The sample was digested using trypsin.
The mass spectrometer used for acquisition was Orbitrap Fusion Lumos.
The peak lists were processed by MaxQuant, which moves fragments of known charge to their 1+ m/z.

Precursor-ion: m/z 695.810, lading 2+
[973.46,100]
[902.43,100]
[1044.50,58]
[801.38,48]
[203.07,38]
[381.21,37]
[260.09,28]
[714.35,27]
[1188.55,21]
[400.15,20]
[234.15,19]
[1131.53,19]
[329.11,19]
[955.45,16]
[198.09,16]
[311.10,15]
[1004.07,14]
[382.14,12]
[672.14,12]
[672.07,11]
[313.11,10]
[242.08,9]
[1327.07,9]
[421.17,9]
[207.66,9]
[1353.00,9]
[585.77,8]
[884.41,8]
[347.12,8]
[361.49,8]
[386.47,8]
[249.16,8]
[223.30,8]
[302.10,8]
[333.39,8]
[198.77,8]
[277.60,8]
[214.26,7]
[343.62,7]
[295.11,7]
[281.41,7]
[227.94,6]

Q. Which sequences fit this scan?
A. SDGSAATSGFEFSK, confident, 99%

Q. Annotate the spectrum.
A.
203.07,b2
234.15,y2
242.08,b3-H2O
260.09,b3
329.11,b4-H2O
347.12,b4
381.21,y3
400.15,b5-H2O
421.17,internal-SGFE
585.77,y12-H2O(2+)
714.35,y6
801.38,y7
884.41,y8-H2O
902.43,y8
955.45,y9-H2O
973.46,y9
1044.50,y10
1131.53,y11
1188.55,y12

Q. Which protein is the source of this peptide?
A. 26S proteasome regulatory subunit RPN1 (RPN1, P38764), residues 184 to 197.